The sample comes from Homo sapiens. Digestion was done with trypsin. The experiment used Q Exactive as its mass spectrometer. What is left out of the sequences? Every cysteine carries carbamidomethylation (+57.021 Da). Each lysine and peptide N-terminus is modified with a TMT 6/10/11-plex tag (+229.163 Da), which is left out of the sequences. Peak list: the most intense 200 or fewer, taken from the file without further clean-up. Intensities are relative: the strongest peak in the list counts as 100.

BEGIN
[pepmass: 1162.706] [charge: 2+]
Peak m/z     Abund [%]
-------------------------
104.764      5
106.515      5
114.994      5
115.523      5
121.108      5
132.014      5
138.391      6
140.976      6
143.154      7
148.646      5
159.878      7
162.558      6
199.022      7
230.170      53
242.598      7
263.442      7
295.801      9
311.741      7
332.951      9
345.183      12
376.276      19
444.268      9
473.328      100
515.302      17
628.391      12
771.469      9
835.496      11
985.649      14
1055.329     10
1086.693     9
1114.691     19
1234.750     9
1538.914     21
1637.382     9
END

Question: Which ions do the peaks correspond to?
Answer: 230.170: tag ion, 376.276: y1, 444.268: b2, 473.328: y2, 515.302: b3, 628.391: b4, 985.649: b5, 1086.693: a6, 1114.691: b6, 1538.914: b10

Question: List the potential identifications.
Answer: DVAIKEPLVDVVDPK
Est. probability: 99%

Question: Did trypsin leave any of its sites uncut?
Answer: 1, after K5.

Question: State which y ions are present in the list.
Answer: y1 and y2.

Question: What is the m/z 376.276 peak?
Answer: What appears at m/z 376.276 is y1, namely the last residue (K), charge 1+.

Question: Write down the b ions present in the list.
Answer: b2, b3, b4, b5, b6 and b10.